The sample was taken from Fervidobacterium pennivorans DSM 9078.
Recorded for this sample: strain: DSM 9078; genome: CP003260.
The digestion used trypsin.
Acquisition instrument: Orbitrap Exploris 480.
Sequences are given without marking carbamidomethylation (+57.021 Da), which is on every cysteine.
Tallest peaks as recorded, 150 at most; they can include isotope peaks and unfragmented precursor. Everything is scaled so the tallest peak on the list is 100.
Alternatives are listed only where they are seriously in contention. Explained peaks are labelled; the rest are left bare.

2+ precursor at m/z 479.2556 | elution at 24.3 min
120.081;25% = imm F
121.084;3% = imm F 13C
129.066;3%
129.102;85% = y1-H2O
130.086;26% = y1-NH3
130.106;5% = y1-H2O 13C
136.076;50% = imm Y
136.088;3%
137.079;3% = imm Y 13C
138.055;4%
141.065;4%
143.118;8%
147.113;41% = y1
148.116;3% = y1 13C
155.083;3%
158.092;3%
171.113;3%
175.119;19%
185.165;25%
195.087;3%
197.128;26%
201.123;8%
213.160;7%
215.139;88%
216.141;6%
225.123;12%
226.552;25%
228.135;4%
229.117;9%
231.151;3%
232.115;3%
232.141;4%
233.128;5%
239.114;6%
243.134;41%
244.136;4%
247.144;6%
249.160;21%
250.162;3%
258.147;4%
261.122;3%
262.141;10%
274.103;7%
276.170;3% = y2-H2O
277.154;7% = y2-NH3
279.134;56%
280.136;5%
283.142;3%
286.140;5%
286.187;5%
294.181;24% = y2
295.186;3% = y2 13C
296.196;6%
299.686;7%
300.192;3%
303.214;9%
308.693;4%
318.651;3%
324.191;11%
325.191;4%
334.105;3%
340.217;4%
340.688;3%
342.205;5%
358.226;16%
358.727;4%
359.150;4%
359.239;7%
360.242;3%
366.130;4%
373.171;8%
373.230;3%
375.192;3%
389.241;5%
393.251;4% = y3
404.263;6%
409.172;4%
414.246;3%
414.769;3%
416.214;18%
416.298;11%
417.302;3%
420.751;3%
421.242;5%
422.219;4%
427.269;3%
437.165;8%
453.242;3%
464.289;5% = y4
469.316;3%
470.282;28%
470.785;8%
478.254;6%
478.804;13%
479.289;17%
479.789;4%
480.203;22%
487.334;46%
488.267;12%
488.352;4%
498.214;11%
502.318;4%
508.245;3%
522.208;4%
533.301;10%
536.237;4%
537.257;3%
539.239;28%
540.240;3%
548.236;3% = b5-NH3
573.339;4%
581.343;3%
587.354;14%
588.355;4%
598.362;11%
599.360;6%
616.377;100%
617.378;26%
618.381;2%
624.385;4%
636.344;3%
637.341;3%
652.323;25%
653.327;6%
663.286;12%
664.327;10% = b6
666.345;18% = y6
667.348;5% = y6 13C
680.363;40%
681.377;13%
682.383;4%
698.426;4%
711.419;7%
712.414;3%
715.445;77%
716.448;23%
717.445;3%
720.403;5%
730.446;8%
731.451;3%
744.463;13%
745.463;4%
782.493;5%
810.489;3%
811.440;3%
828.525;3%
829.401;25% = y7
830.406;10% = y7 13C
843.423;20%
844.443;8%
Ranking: {"KYSDAVFK": "99%"}
PTMs: none
Theoretical neutral mass: 956.4967 Da
Precursor mass error: -0.1 ppm
Bonds covered: 6 of 7
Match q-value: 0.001
Observed mass: 956.497 Da